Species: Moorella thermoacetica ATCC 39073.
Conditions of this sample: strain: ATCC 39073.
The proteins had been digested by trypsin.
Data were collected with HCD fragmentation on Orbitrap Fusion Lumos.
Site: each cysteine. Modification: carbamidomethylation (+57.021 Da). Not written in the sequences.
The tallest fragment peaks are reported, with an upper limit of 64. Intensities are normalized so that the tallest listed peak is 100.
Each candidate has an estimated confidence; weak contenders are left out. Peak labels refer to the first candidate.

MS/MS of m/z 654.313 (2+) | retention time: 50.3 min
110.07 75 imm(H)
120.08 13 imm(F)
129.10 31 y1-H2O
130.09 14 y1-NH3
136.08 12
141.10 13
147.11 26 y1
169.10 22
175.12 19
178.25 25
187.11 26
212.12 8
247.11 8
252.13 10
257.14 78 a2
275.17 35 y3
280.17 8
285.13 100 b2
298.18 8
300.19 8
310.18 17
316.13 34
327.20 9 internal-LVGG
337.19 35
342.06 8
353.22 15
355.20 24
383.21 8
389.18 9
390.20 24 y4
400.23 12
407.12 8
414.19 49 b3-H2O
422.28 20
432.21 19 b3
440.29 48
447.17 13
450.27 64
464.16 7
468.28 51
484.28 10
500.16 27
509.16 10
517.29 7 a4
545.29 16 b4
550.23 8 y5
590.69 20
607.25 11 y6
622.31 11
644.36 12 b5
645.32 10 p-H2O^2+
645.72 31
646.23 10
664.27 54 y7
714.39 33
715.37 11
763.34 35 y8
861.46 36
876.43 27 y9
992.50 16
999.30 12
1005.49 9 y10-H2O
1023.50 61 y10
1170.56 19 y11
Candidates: {"HFFLVGGCDGAK": "99%"}
Modified residues: only the fixed ones; Calculated mass: 1306.6128 Da; Matched intensity: 49%; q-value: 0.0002; Neutral mass: 1306.611 Da